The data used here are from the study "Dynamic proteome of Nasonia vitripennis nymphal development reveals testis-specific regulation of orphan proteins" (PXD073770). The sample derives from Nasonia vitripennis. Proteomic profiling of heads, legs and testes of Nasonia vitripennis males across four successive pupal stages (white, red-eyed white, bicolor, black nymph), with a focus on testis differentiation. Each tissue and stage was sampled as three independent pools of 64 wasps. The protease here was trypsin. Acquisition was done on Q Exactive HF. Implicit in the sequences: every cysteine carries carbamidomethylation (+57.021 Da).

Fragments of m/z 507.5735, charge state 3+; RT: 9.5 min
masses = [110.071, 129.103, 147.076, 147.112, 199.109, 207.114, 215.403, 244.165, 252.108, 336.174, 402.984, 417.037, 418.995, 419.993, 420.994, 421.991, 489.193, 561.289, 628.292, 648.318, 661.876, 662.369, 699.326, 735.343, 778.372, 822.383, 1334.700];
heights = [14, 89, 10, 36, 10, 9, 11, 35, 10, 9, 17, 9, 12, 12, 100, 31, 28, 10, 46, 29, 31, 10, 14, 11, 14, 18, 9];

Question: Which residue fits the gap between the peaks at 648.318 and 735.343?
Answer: The gap is 87.025, which matches serine (S), residue mass 87.032.

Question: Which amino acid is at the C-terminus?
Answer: Lysine, i.e. K.

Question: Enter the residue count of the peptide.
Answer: It has 15 residues.

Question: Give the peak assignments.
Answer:
  129.103 y1-H2O
  628.292 b6
  147.112 y1
  244.165 y2
  648.318 y6
  822.383 y8
  699.326 b7
  735.343 y7
  561.289 y5
  199.109 b2

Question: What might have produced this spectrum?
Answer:
  TPKDDAASSSESTPK [99%]

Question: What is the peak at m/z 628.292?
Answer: m/z 628.292 = b6; the first 6 residues (TPKDDA), charge 1+.

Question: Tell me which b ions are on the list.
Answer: b2, b6 and b7.

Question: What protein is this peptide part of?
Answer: Uncharacterized protein (A0A7M7IPD2), residues 87 to 101; it is shared, with other genes numbering 7.

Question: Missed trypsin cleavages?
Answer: 1 (after K3).